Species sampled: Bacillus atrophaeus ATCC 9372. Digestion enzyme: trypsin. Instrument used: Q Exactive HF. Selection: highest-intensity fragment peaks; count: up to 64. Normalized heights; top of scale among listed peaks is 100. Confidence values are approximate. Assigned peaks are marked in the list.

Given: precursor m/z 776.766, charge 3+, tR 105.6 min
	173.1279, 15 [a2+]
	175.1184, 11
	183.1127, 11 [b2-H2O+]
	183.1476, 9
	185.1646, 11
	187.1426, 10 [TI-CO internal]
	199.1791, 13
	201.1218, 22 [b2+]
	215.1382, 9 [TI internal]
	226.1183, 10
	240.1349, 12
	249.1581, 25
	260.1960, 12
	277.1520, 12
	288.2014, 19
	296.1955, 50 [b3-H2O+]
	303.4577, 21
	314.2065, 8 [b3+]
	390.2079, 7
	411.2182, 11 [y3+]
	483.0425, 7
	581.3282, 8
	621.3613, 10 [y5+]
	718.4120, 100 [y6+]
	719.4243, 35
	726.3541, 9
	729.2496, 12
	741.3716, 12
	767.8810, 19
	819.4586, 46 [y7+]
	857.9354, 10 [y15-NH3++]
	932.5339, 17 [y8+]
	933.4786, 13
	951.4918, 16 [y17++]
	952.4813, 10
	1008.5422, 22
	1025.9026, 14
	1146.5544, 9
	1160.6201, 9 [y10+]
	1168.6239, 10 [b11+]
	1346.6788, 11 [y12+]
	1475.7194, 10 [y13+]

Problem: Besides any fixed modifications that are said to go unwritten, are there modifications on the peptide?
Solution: None to report.

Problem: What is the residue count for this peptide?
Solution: 21 residues.

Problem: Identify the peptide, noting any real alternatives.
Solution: VTIIGIQKEEGPMLTPPLTYK
Confidence: almost certain, 99%
Lower-ranked matches: none found

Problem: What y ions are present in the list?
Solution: y3, y5, y6, y7, y8, y10, y12, y13 and y17.